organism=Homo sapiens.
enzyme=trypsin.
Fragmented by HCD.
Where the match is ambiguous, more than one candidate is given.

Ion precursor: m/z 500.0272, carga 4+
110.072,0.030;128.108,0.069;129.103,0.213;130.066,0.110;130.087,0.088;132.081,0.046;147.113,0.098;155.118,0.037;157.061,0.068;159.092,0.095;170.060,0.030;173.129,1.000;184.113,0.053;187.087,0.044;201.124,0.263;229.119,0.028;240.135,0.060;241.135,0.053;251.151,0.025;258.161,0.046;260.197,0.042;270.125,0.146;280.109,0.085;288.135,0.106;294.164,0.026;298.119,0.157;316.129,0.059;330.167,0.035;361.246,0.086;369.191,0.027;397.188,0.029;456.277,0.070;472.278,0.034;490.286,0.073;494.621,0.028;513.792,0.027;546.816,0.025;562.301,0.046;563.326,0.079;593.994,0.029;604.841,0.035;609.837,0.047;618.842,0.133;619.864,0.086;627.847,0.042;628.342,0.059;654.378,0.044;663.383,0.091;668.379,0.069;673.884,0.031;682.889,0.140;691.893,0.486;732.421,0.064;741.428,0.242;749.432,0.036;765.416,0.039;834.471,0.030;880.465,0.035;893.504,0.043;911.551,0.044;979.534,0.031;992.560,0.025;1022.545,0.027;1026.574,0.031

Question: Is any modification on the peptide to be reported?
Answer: Nope.

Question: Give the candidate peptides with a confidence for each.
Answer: TVEWVGSLVDRHKETLK
Reliability: very strong, 99%

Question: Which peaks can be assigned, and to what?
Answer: y1 147.113, y2 260.197, y3 361.246, y4 490.286, y7 911.551, y7^2 456.277, y8 1026.574, y8^2 513.792, y9^2 563.326, y10^2 619.864, y11^2 663.383, y12^2 691.893, y13^2 741.428, y13^3 494.621, y14^2 834.471, b2 201.124, b3 330.167, y1-H2O 129.103, y1-NH3 130.087, y4-H2O 472.278, y11-H2O^2 654.378, y12-H2O^2 682.889, y13-H2O^2 732.421, a2 173.129, int. VE 229.119, int. EW-CO 288.135, int. EW-H2O 298.119, int. EW 316.129, imm(H) 110.072, imm(W) 159.092

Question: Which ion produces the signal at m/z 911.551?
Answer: The peak at m/z 911.551 is assigned to y7, which represents the last 7 residues (RHKETLK), charge 1+.